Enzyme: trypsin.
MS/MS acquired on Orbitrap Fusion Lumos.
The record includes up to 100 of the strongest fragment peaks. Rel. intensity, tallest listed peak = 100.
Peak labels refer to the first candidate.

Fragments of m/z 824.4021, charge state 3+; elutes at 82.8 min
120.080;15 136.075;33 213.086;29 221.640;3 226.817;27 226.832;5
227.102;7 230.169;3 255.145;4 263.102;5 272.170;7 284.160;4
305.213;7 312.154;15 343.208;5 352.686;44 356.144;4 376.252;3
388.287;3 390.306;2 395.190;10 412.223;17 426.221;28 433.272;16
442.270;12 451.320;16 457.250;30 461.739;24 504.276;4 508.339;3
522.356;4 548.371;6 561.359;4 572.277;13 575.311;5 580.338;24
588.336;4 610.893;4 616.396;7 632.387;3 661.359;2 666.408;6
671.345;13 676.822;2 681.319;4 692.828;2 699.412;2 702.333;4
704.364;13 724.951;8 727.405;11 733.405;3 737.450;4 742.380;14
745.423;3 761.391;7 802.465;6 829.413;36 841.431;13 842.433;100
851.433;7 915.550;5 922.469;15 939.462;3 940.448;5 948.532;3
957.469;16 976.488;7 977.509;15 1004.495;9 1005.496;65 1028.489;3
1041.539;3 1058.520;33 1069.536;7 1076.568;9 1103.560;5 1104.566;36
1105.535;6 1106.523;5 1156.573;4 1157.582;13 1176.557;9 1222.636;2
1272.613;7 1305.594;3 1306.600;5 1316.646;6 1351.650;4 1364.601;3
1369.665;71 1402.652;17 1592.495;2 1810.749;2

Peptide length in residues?
Residue count: 18.

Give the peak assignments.
504.28 y4, 575.31 y5 +A, 761.39 y6 +W, 976.49 y8 +NT, 1176.56 y10 +AE, 1305.59 y11 +E, 1402.65 y12 +P, 442.27 b1 +(+304.21)-H, 221.64 b1^2, 704.36 b3 +FD, 352.69 b3^2, 851.43 b4 +F, 426.22 b4^2, 922.47 b5 +A, 461.74 b5^2, 1069.54 b6 +F, 692.83 y12-H2O^2, 1041.54 a6, 120.08 imm. F, 305.21 tag ion

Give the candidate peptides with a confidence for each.
(+304.21)-HFDFAFPEAENTWATVER [0.99]
Looks chimeric with: (+304.21)-QFFDYVPDVTQSAVDNAPR [z=3] - 272.17 y2, 343.21 y3, 457.25 y4, 572.28 y5, 580.34 b2, 671.35 y6, 727.41 b3, 742.38 y7, 829.41 y8, 842.43 b4, 957.47 y9, 1005.50 b5, 1058.52 y10, 1104.57 b6, 1157.58 y11, 1272.61 y12, 1316.65 b8, 1369.67 y13